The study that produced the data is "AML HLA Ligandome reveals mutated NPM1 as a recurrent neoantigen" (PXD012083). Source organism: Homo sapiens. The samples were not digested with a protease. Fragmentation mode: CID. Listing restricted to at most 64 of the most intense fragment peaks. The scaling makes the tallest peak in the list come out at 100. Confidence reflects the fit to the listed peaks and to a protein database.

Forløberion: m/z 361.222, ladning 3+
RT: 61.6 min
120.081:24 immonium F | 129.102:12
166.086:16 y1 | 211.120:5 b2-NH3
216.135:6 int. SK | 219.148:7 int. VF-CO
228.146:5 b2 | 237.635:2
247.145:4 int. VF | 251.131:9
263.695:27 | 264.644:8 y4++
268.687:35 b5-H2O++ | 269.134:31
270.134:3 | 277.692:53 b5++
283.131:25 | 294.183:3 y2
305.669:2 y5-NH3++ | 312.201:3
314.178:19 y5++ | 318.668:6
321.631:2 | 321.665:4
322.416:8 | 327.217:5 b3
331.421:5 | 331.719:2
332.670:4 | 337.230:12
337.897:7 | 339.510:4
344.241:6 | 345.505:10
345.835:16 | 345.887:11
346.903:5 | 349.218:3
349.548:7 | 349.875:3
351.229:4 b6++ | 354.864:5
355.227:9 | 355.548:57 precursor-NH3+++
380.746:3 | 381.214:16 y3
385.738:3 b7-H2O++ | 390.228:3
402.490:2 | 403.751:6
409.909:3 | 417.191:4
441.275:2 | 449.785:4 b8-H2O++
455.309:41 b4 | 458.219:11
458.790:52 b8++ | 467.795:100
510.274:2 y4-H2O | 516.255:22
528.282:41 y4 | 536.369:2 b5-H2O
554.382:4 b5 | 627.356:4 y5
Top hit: ARVKVFSKF (99%)
Monoisotopic mass: 1080.6444 Da
Matched intensity: 52%
Bonds covered: 7 of 8
Protein match: Zinc finger protein 721 (ZNF721, Q8TF20)
Location: 73-81
Neutral mass: 1080.644 Da